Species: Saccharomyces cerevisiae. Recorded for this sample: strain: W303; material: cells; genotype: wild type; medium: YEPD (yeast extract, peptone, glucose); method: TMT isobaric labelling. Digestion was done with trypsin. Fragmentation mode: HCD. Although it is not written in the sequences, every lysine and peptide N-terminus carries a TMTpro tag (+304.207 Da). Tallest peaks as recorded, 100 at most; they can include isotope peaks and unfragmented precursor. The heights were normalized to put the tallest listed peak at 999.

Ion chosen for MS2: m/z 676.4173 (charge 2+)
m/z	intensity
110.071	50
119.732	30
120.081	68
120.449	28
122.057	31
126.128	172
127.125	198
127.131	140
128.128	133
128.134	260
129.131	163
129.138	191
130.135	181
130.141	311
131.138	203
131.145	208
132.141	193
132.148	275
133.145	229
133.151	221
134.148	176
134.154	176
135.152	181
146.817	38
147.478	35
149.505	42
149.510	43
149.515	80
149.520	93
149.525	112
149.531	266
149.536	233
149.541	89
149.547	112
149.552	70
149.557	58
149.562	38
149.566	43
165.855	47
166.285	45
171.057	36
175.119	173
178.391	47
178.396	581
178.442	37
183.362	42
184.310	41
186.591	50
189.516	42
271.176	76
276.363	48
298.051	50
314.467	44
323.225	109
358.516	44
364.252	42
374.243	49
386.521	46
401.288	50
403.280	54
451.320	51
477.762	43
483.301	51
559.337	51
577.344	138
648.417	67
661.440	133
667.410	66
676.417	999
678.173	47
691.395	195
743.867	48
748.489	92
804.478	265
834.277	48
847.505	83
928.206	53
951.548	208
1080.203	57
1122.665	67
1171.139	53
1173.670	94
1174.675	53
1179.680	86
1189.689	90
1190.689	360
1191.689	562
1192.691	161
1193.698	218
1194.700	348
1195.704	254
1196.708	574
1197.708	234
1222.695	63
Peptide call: SIGELFILR (0.95)
Modified residues: only the fixed ones | Calculated mass: 1350.8196 Da | Precursor error: +0.3 ppm | Matched intensity: 47% | Backbone bonds with an ion: 5 of 8 | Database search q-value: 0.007 | Protein match: Sporulation protein RMD1 (RMD1, Q03441) | Protein positions: 326-334 | Neutral mass: 1350.820 Da | Stretches of unproven order: S1-I2, G3-E4
Peak assignments: y1 = 175.119; y3 = 401.288; y5 = 661.440; y7 = 847.505; b4 = 691.395; b5 = 804.478; b6 = 951.548; y2-NH3 = 271.176; a1 = 364.252; prec-H2O++ = 667.410; prec++ = 676.417; F immonium = 120.081; tag reporter = 126.128; tag reporter = 127.125; tag reporter = 127.131; tag reporter = 128.128; tag reporter = 128.134; tag reporter = 129.131; tag reporter = 129.138; tag reporter = 130.135; tag reporter = 130.141; tag reporter = 131.138; tag reporter = 131.145; tag reporter = 132.141; tag reporter = 132.148; tag reporter = 133.145; tag reporter = 133.151; tag reporter = 134.148; tag reporter = 134.154; tag reporter = 135.152